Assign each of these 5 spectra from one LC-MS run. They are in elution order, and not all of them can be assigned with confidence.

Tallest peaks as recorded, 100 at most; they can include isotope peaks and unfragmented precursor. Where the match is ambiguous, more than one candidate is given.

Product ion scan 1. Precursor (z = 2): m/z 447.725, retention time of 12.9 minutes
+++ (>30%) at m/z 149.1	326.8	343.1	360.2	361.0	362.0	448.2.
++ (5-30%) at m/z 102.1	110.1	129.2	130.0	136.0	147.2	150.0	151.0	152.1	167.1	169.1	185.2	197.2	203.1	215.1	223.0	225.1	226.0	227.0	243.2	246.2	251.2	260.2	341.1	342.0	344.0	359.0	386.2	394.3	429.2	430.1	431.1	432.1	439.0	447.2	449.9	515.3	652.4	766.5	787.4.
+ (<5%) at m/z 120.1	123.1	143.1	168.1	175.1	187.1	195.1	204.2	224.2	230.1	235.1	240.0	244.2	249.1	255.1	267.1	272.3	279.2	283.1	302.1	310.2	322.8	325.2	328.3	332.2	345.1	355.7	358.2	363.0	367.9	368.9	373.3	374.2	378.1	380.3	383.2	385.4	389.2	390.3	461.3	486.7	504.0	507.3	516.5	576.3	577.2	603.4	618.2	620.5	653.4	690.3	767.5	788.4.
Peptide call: no peptide assigned
Precursor neutral mass: 893.435 Da

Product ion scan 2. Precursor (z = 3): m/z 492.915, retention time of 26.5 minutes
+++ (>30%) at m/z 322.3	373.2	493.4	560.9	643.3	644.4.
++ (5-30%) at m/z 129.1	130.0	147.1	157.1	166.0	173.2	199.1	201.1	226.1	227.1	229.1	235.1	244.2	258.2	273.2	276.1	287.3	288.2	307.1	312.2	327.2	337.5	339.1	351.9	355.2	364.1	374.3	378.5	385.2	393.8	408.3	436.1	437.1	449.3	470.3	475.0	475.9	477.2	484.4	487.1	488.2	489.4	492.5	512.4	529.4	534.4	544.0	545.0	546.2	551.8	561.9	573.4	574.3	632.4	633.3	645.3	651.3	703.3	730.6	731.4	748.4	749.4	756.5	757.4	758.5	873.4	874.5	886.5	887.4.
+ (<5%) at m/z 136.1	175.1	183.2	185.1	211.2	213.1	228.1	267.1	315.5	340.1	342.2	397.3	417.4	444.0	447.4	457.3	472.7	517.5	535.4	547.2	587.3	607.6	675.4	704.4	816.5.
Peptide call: QDIPHELGVDPEK
Reliability: confident
PTMs: none
Chemical formula: C64H101N17O23
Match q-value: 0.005
Source protein: Sirohydrochlorin cobaltochelatase (cbiX, F4BW73)
Precursor neutral mass: 1475.723 Da
Explained peaks:
129.1,y1-H2O+
147.1,y1+
226.1,b2-H2O+
227.1,b2-NH3+
244.2,b2+
258.2,y2-H2O+
276.1,y2+
342.2,y9+++
351.9,b6-H2O++
355.2,y3-H2O+
373.2,y3+
374.3,y3+ isotope
417.4,b7++
444.0,y8++
512.4,y9++
560.9,y10++
574.3,b5-NH3+
587.3,y5+
757.4,y7+
758.5,y7+ isotope
816.5,b7-NH3+
886.5,y8+

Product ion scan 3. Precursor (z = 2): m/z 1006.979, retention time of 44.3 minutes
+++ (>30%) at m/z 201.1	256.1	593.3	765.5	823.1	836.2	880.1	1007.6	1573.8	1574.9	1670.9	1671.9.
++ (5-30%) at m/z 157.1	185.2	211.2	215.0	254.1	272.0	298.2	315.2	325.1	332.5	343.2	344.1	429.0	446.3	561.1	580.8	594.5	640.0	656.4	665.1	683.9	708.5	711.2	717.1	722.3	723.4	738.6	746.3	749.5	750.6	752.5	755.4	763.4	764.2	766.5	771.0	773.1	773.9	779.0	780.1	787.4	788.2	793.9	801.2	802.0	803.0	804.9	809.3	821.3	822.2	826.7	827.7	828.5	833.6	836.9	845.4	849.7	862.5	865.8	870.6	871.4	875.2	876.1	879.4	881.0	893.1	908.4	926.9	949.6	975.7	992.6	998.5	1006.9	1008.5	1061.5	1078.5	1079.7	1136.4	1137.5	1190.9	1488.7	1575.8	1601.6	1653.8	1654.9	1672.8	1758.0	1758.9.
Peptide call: unknown
Precursor neutral mass: 2011.943 Da

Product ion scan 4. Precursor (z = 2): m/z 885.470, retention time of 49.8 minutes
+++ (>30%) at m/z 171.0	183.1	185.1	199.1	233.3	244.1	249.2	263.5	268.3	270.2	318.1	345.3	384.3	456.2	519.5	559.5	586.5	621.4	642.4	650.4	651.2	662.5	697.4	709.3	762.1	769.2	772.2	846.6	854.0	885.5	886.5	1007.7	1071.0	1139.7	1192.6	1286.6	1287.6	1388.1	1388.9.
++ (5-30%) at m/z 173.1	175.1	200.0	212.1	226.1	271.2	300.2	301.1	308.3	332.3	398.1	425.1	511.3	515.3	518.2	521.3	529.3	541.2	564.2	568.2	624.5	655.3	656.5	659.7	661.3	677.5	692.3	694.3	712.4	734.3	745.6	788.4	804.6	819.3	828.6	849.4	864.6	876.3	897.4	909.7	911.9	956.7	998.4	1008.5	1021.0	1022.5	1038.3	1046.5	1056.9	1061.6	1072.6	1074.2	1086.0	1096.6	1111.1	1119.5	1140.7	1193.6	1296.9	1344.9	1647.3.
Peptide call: no reliable match
Precursor neutral mass: 1768.925 Da

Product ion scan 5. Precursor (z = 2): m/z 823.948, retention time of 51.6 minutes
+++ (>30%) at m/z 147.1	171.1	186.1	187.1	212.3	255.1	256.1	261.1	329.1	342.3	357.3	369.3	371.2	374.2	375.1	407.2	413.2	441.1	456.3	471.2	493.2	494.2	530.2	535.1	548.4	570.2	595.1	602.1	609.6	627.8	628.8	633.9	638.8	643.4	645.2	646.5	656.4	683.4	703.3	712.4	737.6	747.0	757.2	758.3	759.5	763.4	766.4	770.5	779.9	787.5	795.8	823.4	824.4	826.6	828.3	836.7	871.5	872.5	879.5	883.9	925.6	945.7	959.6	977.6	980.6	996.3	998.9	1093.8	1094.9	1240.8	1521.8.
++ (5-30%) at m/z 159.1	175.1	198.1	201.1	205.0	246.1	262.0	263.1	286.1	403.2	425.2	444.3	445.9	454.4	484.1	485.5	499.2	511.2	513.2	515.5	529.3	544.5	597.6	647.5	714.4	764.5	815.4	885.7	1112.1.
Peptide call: not identified
Precursor neutral mass: 1645.881 Da

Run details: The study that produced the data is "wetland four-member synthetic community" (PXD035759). Experimental condition: organism: Ruminiclostridium cellulolyticum + Desulfovibrio vulgaris + Methanospirillum hungatei + Methanosaeta concilii; strain: H10 + Hildenborough + JF-1 + GP6; material: cells (quad-culture cell pellet); medium: modified VM medium with 10 g/L cellulose. Proteins were digested with trypsin. The peptide ions were fragmented by HCD; the mass spectrometer was LTQ Orbitrap Elite. The fragment scans are low resolution (about ±0.5 m/z).